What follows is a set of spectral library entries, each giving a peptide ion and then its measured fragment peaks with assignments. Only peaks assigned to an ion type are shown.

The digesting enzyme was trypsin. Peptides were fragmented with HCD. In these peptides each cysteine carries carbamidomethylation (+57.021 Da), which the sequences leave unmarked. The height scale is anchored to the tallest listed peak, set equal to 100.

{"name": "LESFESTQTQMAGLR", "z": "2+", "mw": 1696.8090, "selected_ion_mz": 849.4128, "peak_list": [[175.119, 11, "y1"], [199.071, 2, "internal-ES-H2O"], [207.113, 30, "internal-SF-CO"], [215.139, 35, "a2"], [217.081, 3, "internal-ES"], [235.107, 21, "internal-SF"], [243.134, 39, "b2"], [277.118, 10, "internal-FE"], [312.155, 19, "b3-H2O"], [330.165, 26, "b3"], [345.226, 17, "y3"], [346.141, 6, "internal-ESF-H2O"], [364.151, 18, "internal-ESF"], [416.261, 17, "y4"], [459.225, 5, "b4-H2O"], [547.305, 24, "y5"], [588.263, 3, "b5-H2O"], [675.363, 22, "y6"], [776.407, 50, "y7"], [887.448, 4, "y8-NH3"], [904.466, 37, "y8"], [1005.517, 44, "y9"], [1092.546, 100, "y10"], [1203.573, 10, "y11-H2O"], [1204.579, 12, "y11-H2O isotope"], [1221.590, 53, "y11"], [1368.657, 12, "y12"], [1369.658, 13, "y12 isotope"], [1455.694, 32, "y13"]]}
P(correct): 99%

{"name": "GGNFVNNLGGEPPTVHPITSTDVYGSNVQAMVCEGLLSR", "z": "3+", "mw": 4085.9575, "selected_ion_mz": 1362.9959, "peak_list": [[229.093, 19, "b3"], [262.151, 8, "y2"], [348.166, 17, "a4"], [375.236, 5, "y3"], [376.161, 20, "b4"], [395.230, 7, "internal-PPTV"], [430.208, 19, "internal-VQAM"], [447.237, 6, "a5"], [458.205, 8, "b5-NH3"], [475.233, 7, "b5"], [532.289, 18, "internal-PPTVH"], [545.340, 16, "y5"], [572.252, 6, "b6-NH3"], [589.276, 5, "b6"], [674.383, 7, "y6"], [686.288, 19, "b7-NH3"], [799.374, 19, "b8-NH3"], [816.399, 9, "b8"], [834.413, 25, "y7"], [933.486, 19, "y8"], [1042.463, 12, "b11-NH3"], [1059.489, 7, "b11"], [1064.521, 20, "y9"], [1135.559, 28, "y10"], [1263.619, 34, "y11"], [1309.136, 8, "y24-NH3++"], [1317.636, 5, "y24++"], [1318.149, 9, "y24++ isotope"], [1476.725, 10, "y13"], [1514.750, 43, "y28++"], [1515.246, 100, "y28++ isotope"], [1563.767, 9, "y14"], [1620.777, 25, "y15"], [1636.292, 25, "y31++"], [1692.831, 7, "y32++"], [1749.839, 6, "y33++"], [1783.844, 19, "y16"], [1806.875, 7, "y34++"], [1807.365, 24, "y34++ isotope"], [1882.928, 11, "y17"], [2186.023, 5, "y20"], [2287.080, 5, "y21"], [2497.205, 15, "y23"]]}
P(correct): 99%